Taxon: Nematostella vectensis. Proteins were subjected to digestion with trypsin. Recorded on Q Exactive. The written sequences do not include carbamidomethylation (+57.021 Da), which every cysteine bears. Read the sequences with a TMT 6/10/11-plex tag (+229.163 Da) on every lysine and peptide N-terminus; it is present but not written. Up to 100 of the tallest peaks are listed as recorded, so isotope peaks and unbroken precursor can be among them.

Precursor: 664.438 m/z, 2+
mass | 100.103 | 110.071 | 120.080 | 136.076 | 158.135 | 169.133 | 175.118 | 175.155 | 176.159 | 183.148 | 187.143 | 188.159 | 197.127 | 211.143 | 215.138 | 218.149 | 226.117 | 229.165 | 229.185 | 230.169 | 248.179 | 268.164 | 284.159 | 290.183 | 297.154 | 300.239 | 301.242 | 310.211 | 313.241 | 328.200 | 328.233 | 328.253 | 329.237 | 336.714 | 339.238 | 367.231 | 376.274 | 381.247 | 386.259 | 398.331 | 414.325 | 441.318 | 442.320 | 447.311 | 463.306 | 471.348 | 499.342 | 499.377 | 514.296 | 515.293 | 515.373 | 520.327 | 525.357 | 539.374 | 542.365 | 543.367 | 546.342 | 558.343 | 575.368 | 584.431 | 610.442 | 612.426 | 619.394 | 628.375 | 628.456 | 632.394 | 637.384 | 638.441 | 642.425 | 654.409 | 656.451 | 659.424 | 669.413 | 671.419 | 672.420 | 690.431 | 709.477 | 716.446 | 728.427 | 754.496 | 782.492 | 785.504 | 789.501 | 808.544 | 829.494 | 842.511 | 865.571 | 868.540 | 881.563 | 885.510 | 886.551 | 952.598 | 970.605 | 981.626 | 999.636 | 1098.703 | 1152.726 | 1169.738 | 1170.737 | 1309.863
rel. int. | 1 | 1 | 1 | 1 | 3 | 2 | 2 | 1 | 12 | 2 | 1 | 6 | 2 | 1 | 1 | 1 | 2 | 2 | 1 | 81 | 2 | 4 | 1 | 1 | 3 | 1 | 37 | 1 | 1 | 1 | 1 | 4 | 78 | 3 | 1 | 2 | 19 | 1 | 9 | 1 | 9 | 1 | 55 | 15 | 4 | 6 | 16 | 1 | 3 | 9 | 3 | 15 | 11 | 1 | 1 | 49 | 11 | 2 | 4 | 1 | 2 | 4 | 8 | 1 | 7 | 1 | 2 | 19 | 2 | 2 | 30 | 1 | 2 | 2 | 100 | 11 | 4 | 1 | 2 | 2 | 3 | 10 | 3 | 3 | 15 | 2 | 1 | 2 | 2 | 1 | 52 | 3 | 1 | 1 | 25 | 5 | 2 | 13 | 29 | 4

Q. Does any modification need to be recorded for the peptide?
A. None to report.

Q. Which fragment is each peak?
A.
- y1, 376.274
- y2, 447.311
- y3, 575.368
- y4, 672.420
- y4²⁺, 336.714
- y5, 785.504
- y6, 886.551
- y7, 999.636
- b1, 329.237
- b2, 442.320
- b3, 543.367
- b4, 656.451
- b6, 881.563
- b7, 952.598
- y3-NH3, 558.343
- y4-H2O, 654.409
- y4-NH3²⁺, 328.200
- y6-H2O, 868.540
- y7-H2O, 981.626
- b3-H2O, 525.357
- b4-H2O, 638.441
- a1, 301.242
- a2, 414.325
- a3, 515.373
- a4, 628.456
- internal IP-CO, 183.148
- internal LT-CO, 187.143
- internal LT-H2O, 197.127
- internal IP, 211.143
- internal LT, 215.138
- internal PQ, 226.117
- internal PQA, 297.154
- tag ion, 230.169

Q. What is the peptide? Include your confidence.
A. VLTIPQAK (almost certain, 99%)

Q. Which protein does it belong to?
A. Perl (perl, A0A0F6QLW1), residues 1118 to 1125; number of other genes with the same peptide: 1.

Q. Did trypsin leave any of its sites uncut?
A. None.